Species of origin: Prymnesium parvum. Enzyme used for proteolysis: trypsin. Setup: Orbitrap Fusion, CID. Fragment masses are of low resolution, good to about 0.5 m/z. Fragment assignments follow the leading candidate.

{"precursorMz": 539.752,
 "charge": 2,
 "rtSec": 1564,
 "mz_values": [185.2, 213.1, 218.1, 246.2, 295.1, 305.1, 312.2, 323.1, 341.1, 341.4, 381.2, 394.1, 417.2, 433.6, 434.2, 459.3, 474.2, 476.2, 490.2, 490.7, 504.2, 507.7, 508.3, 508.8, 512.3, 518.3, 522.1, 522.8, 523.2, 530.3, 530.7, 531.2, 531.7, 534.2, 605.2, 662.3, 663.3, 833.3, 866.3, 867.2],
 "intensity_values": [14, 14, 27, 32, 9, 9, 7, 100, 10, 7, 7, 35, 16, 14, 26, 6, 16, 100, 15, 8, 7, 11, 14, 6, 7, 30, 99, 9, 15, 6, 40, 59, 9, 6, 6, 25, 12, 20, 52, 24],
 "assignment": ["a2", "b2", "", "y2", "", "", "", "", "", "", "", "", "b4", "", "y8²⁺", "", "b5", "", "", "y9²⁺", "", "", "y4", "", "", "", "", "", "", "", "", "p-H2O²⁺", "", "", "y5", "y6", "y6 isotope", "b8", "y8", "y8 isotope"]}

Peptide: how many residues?
Residues: 10.

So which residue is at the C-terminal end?
Arginine (R)

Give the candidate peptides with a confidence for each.
VLGM[Oxidation]GPM[Oxidation]DAR, probability 99%

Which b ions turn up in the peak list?
b2, b4, b5 and b8.